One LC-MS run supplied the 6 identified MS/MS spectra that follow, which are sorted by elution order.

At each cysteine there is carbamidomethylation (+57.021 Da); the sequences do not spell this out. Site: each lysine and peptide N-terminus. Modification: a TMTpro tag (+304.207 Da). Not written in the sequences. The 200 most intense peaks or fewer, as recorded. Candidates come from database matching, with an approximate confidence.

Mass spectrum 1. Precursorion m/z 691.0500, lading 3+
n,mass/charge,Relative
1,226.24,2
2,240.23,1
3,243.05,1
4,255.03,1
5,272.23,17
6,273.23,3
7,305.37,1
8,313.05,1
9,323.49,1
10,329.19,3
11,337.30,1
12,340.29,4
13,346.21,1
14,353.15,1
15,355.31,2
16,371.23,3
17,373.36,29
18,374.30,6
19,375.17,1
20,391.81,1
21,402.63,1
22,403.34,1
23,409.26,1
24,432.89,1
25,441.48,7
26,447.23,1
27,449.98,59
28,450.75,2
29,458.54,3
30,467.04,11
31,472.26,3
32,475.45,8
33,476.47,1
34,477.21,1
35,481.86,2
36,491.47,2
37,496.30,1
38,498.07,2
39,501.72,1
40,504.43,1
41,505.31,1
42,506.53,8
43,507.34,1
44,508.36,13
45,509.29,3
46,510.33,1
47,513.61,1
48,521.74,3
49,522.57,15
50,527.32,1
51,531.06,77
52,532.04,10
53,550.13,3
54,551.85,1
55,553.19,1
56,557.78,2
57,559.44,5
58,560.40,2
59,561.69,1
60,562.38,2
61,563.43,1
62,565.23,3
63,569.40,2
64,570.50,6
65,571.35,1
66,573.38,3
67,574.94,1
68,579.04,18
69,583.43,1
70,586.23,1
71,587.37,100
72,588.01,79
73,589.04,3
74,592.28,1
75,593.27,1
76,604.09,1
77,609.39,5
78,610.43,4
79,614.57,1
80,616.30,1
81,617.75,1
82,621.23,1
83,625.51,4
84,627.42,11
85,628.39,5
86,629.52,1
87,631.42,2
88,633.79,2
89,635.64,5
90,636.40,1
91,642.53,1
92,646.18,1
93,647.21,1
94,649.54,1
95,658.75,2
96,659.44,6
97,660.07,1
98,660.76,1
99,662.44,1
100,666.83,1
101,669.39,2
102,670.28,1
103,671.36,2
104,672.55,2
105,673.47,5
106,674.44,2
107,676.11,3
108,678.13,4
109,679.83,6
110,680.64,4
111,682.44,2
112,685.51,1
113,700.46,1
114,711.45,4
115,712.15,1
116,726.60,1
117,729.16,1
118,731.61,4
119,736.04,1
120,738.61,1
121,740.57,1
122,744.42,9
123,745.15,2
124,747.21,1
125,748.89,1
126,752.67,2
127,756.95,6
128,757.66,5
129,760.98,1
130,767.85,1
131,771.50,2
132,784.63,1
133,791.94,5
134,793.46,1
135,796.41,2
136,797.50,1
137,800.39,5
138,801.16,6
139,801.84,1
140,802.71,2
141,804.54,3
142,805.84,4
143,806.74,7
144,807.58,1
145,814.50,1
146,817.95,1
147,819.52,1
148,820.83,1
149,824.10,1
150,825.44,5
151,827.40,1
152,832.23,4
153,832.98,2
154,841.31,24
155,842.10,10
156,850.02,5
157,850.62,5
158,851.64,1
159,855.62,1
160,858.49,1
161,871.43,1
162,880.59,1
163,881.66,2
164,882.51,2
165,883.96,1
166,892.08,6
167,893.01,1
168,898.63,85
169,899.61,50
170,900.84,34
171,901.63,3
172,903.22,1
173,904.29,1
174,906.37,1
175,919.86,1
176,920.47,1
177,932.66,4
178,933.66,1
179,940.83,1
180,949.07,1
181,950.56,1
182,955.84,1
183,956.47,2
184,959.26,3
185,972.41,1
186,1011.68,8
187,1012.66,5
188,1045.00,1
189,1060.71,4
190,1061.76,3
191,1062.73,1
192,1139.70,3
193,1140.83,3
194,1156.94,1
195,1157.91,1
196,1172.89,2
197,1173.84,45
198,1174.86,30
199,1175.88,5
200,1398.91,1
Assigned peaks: 272.23 is y2, 373.36 is y3, 374.30 is y3 M+1, 449.98 is y8++, 467.04 is b6++, 475.45 is b2, 476.47 is b2 M+1, 506.53 is y9++, 531.06 is b7++, 559.44 is y5, 560.40 is y5 M+1, 570.50 is y10++, 587.37 is b8++, 672.55 is b4-H2O, 804.54 is b5, 841.31 is b13-H2O++, 898.63 is y8, 899.61 is y8 M+1, 932.66 is b6, 933.66 is b6 M+1, 1011.68 is y9, 1012.66 is y9 M+1, 1060.71 is b7, 1061.76 is b7 M+1, 1139.70 is y10, 1173.84 is b8, 1174.86 is b8 M+1
Possible sequences:
1) GLSQNQQIPQNSVTPR, very strong

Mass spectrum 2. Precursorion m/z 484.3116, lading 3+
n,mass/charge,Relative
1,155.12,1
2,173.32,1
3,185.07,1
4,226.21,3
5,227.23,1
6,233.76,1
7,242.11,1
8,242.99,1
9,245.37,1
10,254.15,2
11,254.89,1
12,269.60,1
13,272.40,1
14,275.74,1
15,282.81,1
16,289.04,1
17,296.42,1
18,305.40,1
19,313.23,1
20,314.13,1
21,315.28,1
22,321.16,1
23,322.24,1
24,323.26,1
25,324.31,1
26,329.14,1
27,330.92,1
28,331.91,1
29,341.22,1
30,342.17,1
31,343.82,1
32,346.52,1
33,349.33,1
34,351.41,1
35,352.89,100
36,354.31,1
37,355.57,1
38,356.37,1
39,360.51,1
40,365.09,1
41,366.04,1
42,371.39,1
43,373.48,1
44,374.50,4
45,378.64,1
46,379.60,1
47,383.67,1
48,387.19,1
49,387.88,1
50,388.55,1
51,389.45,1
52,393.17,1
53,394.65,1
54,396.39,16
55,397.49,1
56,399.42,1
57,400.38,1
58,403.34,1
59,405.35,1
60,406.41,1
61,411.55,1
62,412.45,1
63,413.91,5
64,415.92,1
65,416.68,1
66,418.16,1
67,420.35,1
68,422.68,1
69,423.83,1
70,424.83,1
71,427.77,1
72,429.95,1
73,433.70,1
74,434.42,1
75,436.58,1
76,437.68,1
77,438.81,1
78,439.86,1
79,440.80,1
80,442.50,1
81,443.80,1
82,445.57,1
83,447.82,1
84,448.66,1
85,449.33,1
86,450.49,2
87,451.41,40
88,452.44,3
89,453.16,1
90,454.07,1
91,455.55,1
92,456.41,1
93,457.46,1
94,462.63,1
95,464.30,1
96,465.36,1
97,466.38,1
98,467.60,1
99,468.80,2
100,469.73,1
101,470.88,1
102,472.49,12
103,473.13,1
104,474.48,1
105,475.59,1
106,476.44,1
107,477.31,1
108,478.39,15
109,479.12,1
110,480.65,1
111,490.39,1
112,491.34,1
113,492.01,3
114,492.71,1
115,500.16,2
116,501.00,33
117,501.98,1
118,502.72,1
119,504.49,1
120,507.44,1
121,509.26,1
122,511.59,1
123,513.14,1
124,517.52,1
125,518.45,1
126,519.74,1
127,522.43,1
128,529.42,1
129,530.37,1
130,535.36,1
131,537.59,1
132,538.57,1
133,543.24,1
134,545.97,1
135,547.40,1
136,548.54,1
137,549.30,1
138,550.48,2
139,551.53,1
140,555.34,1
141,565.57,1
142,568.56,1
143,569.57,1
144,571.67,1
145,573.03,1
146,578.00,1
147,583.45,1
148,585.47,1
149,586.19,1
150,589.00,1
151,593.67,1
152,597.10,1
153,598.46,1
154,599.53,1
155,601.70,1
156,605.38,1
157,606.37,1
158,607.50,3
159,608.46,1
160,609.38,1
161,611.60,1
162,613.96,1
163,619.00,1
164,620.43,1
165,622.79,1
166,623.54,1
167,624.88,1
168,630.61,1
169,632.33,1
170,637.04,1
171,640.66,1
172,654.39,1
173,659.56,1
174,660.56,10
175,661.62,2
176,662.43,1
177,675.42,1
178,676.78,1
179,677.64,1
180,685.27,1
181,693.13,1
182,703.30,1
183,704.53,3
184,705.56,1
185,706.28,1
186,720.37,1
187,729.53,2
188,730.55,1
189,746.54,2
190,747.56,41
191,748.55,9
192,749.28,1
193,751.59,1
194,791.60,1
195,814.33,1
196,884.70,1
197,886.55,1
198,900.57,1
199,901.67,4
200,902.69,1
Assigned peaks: 226.21 is y1++, 352.89 is y4++, 374.50 is b4++, 396.39 is y5++, 413.91 is b5-H2O++, 451.41 is y1, 452.44 is y1 M+1, 478.39 is parent-H2O+++, 492.01 is b7-H2O++, 501.00 is b7++, 550.48 is y2, 551.53 is y2 M+1, 607.50 is y3, 608.46 is y3 M+1, 660.56 is b3, 661.62 is b3 M+1, 704.53 is y4, 705.56 is y4 M+1, 747.56 is b4, 748.55 is b4 M+1, 901.67 is b6, 902.69 is b6 M+1
Possible sequences:
1) ELLSPGVK, very strong

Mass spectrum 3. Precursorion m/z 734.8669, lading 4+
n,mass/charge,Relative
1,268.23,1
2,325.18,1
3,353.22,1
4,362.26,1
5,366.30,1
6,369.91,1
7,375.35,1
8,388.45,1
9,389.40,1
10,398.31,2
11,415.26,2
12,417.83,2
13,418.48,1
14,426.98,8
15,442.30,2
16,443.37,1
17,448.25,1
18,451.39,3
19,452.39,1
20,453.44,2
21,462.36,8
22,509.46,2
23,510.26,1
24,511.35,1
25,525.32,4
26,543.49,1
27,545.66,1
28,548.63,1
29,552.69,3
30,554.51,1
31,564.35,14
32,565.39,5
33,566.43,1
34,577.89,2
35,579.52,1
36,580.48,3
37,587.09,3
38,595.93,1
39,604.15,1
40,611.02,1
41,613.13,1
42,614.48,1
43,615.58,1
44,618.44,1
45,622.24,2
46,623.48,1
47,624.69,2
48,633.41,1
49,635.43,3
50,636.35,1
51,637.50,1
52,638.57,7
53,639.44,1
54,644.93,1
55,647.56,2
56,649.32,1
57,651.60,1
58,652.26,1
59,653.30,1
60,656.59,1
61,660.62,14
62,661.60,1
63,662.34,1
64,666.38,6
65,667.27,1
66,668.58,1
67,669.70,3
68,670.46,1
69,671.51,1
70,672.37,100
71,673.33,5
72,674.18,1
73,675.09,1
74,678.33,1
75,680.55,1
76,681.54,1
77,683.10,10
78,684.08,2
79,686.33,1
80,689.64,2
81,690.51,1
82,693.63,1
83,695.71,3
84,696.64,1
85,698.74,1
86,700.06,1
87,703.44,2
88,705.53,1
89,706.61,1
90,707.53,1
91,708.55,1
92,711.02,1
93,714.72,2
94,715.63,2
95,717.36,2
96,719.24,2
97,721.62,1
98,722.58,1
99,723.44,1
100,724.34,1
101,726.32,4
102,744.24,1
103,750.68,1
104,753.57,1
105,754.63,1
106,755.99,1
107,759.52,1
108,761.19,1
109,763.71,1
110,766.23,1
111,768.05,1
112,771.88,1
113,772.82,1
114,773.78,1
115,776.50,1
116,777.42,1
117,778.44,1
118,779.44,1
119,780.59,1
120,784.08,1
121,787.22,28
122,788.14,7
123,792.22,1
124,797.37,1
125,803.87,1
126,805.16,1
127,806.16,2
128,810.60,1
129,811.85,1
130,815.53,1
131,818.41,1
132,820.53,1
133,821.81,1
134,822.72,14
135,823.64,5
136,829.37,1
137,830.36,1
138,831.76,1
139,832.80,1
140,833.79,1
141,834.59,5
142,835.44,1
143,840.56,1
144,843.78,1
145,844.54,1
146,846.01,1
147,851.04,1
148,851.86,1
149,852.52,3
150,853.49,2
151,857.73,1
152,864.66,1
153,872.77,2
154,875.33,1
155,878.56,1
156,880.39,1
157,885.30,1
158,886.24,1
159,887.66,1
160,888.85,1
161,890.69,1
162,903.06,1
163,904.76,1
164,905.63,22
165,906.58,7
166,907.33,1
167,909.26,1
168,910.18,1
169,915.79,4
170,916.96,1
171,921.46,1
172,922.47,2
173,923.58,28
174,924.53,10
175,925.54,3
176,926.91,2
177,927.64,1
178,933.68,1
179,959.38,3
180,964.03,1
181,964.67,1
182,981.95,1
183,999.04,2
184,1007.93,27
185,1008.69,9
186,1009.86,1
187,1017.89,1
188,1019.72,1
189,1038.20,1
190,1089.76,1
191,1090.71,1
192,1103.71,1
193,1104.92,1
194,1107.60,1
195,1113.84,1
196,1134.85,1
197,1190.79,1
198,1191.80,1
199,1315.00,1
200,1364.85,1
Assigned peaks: 426.98 is b7++, 451.39 is y1, 452.39 is y1 M+1, 462.36 is b8++, 672.37 is y15+++, 683.10 is b12++, 787.22 is y11++ or b14-H2O++, 822.72 is y12++, 852.52 is b7, 853.49 is b7 M+1, 905.63 is b8-H2O, 906.58 is b8-H2O M+1, 915.79 is y13++, 923.58 is b8, 924.53 is b8 M+1, 1007.93 is y15++
Possible sequences:
1) GFGDGGGAPSWAPEDAWMGTHPK, very strong

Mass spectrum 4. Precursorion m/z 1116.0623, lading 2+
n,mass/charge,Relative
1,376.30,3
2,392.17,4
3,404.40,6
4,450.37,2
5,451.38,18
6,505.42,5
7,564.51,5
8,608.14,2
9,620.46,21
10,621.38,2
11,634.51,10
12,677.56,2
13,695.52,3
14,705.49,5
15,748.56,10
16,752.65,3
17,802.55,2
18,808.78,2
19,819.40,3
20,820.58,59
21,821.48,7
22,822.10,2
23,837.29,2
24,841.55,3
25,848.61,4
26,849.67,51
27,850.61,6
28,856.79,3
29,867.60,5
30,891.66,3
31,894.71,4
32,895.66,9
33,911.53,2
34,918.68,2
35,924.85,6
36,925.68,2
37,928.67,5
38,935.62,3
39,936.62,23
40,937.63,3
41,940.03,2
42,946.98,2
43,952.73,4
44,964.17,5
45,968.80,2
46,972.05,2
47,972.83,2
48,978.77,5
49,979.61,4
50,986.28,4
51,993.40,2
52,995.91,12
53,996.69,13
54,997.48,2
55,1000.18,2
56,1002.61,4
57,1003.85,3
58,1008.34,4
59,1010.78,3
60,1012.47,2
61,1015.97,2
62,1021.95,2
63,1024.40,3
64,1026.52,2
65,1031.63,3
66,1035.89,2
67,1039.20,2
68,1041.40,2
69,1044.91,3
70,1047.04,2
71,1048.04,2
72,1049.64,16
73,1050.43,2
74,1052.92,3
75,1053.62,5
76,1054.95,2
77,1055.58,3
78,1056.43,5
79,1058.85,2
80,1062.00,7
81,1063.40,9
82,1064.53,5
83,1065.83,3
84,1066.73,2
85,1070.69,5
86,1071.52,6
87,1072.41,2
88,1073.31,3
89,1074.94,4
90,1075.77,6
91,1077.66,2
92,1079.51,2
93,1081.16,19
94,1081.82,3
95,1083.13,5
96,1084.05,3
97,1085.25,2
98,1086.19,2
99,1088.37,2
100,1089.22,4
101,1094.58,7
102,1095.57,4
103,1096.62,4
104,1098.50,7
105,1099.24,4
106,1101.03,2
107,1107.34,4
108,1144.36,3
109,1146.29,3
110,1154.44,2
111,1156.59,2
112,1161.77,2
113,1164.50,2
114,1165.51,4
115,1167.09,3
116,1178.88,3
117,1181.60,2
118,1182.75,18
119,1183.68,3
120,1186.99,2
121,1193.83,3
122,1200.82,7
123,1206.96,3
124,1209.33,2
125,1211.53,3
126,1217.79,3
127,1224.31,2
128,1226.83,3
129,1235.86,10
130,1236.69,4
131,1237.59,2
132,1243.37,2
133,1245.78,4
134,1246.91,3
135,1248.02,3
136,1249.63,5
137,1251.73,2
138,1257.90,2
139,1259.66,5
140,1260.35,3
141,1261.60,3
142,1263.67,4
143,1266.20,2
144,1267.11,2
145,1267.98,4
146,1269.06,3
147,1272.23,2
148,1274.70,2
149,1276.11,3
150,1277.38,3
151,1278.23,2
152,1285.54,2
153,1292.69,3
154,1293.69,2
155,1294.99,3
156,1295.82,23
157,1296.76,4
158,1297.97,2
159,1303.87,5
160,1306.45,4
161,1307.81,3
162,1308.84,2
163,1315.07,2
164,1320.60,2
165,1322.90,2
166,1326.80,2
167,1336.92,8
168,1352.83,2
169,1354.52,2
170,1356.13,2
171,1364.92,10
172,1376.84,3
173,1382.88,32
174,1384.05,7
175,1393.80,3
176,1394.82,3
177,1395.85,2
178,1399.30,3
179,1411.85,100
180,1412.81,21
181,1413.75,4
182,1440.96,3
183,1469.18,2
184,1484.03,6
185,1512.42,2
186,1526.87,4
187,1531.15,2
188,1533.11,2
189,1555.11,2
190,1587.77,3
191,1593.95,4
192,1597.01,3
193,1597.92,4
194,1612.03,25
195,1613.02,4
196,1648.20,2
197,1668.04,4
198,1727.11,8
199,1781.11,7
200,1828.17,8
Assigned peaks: 505.42 is b2, 634.51 is b3, 677.56 is a4, 705.49 is b4, 802.55 is b5-H2O, 820.58 is b5, 821.48 is b5 M+1, 841.55 is y6, 928.67 is y7, 1031.63 is b7, 1182.75 is y10-H2O, 1200.82 is y10, 1303.87 is b10, 1393.80 is y12-H2O, 1411.85 is y12, 1412.81 is y12 M+1, 1526.87 is y13, 1597.92 is y14, 1727.11 is y15
Possible sequences:
1) SLEADPNSGQSWYFLGR, very strong

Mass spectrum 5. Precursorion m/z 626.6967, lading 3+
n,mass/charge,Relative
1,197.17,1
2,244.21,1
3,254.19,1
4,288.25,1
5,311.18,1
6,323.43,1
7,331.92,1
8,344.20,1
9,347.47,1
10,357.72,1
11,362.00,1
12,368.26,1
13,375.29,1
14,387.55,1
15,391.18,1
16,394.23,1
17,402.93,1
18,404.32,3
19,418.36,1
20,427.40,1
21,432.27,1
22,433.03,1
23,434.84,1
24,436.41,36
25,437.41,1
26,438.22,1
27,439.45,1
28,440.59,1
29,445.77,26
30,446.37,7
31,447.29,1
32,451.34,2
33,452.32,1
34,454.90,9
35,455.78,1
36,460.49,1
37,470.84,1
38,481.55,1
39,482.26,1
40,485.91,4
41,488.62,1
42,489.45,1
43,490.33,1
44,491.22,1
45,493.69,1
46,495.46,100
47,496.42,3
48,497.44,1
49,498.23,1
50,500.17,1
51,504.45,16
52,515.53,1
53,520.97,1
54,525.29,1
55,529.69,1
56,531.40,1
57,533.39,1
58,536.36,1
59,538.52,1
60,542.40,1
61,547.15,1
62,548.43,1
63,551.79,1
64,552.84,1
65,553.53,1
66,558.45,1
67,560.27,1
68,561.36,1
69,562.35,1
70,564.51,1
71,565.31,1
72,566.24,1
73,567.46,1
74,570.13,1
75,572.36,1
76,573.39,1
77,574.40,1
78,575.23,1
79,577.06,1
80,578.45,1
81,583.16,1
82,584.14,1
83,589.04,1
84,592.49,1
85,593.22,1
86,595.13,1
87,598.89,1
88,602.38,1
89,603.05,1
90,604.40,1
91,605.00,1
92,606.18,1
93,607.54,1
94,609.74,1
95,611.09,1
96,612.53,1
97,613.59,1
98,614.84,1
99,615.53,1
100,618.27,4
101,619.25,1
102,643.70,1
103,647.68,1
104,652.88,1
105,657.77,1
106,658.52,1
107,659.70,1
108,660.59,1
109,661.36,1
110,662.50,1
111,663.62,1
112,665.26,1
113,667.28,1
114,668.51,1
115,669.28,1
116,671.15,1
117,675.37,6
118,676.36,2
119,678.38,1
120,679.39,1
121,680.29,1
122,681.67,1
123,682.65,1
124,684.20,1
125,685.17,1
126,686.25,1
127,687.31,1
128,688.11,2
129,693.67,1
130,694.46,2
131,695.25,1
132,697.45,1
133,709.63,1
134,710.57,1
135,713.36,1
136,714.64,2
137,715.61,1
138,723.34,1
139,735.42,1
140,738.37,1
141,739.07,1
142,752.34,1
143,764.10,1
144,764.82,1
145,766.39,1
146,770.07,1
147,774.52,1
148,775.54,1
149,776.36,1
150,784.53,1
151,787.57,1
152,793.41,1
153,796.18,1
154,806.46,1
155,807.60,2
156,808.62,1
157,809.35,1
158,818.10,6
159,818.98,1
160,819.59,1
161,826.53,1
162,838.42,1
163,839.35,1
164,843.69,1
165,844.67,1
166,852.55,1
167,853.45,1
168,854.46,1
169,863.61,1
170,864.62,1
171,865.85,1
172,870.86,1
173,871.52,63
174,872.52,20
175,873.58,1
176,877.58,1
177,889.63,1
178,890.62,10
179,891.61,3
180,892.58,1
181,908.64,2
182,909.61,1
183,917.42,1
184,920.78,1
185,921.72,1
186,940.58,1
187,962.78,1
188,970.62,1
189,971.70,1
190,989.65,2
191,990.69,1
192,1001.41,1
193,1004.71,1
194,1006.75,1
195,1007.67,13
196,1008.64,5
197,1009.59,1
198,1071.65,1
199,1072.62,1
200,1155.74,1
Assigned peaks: 404.32 is b4++, 436.41 is y9++, 454.90 is b5++, 485.91 is y10++, 495.46 is b6-H2O++, 504.45 is y4 or b6++, 618.27 is y6, 619.25 is y6 M+1, 675.37 is y7, 676.36 is y7 M+1, 694.46 is b3, 807.60 is b4, 808.62 is b4 M+1, 871.52 is y9, 872.52 is y9 M+1, 890.62 is b5-H2O, 891.61 is b5-H2O M+1, 908.64 is b5, 909.61 is b5 M+1, 1007.67 is b6, 1008.64 is b6 M+1
Possible sequences:
1) EIFLTVPVGGGESLR, very strong

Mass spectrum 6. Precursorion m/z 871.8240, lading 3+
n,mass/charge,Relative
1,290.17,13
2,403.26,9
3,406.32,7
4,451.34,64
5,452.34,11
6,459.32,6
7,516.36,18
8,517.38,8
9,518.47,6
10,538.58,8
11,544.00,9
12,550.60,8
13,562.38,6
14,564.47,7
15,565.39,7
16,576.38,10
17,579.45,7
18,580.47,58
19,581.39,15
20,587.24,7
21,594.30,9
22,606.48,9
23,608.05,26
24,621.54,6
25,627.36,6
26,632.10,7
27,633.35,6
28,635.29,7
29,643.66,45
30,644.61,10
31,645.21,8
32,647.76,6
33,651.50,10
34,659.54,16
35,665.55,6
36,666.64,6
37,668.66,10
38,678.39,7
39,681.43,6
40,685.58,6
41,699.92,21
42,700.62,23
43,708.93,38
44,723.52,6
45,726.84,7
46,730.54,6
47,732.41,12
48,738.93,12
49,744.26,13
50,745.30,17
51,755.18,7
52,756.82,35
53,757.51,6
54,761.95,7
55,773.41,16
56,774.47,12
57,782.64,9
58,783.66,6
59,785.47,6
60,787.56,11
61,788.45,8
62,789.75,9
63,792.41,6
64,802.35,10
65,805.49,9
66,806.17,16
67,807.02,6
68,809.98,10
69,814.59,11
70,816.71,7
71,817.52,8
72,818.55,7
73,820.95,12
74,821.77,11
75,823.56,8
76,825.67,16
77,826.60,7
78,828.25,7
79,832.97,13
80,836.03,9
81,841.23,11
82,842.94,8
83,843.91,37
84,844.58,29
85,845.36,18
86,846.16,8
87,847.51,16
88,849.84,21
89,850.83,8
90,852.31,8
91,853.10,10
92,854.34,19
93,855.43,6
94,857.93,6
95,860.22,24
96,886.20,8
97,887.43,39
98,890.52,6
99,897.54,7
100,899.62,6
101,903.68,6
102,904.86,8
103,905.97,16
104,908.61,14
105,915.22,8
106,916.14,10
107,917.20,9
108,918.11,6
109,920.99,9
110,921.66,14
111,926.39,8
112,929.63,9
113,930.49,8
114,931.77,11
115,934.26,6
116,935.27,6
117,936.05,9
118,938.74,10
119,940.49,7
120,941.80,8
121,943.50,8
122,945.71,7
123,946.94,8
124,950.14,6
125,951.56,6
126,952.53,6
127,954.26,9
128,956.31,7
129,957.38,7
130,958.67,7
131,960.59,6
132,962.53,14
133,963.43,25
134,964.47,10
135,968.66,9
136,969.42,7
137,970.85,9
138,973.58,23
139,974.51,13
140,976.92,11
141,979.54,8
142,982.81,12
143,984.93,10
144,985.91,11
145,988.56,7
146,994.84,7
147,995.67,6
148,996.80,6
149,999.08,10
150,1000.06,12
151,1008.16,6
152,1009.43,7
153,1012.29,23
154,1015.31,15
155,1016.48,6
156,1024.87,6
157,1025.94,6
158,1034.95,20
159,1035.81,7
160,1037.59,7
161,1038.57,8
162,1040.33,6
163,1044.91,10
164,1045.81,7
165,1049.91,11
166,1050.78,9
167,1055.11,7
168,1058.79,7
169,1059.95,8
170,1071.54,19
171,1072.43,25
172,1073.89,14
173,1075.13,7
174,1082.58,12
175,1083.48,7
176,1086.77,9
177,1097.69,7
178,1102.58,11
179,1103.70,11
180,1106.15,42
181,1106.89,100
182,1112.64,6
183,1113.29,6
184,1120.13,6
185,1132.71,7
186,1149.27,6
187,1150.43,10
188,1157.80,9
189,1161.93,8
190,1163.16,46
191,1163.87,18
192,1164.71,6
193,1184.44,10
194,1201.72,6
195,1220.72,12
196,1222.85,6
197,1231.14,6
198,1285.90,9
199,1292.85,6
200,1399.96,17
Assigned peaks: 290.17 is y2, 403.26 is y3, 406.32 is b1, 516.36 is y4, 517.38 is y4 M+1, 606.48 is b3, 643.66 is b11++, 756.82 is b13++, 773.41 is y6, 820.95 is y15++ or b14++, 844.58 is y7, 973.58 is y8 or b7, 1049.91 is b18++, 1086.77 is b8, 1102.58 is y9, 1106.15 is b19++, 1157.80 is b9, 1285.90 is b11
Possible sequences:
1) TSLGPNVLAGALLEEAEQLLDR, strong

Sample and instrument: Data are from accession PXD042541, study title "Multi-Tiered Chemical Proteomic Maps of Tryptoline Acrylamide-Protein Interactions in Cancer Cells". The sample under study is from Homo sapiens. The digest was prepared with trypsin. The spectra were recorded with CID fragmentation. MS2 resolution: low (0.5 m/z tolerance).